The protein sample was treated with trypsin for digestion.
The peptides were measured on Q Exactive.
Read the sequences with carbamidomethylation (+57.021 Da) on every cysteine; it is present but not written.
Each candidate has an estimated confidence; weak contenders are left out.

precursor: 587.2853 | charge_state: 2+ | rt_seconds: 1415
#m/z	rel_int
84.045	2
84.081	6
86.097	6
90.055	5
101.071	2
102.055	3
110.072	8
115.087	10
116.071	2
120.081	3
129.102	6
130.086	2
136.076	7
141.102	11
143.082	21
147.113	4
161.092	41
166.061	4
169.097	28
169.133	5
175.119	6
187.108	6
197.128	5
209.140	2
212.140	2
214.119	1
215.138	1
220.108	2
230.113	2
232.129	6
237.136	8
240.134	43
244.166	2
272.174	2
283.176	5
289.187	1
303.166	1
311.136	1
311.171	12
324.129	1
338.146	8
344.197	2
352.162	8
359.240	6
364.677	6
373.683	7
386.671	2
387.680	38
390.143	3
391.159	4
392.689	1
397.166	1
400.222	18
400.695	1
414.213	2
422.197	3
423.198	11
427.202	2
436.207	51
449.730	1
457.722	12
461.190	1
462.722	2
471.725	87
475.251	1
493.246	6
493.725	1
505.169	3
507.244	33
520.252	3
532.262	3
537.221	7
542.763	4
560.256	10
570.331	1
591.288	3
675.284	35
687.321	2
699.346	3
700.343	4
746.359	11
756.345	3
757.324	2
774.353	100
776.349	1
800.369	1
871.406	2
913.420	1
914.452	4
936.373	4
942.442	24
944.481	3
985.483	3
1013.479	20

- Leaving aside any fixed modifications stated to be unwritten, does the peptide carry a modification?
  No, none.

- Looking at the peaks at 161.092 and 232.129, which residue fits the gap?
  A gap of 71.037 fits alanine (A), residue mass 71.037.

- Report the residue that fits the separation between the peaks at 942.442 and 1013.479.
  The gap amounts to 71.037; the matching residue is alanine (A) at residue mass 71.037.

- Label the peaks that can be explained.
  y1 +A: 90.055
y2 +A: 161.092
y3 +A: 232.129
y4 +A: 303.166
y5 +P: 400.222
b3 +DVH: 352.162
b4 +A: 423.198
b5 +H: 560.256
b6 +D: 675.284
b6²⁺: 338.146
b7 +V: 774.353
b7²⁺: 387.680
b8 +P: 871.406
b8²⁺: 436.207
b9 +A: 942.442
b9²⁺: 471.725
b10 +A: 1013.479
b10²⁺: 507.244
b11²⁺ +A: 542.763
y2-H2O: 143.082
y3-H2O: 214.119
b7-H2O: 756.345
b8-H2O²⁺: 427.202
b9-H2O²⁺: 462.722
a2: 187.108
a5: 532.262
a7: 746.359
a9: 914.452
a10: 985.483
internal PA-CO: 141.102
internal PA: 169.097
internal VP-CO: 169.133
internal VP: 197.128
internal VH-CO: 209.140
internal VH: 237.136
internal PAA: 240.134
internal PAAA: 311.171
internal AHD: 324.129
internal HAHD: 461.190
immonium H: 110.072

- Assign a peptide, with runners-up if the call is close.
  {"DVHAHDVPAAAA": "almost certain, 99%"}

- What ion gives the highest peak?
  What appears at m/z 774.353 is b7, namely the first 7 residues (DVHAHDV), charge 1+.

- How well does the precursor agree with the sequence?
  Calculated m/z 587.2860 implies an error of -1.2 ppm.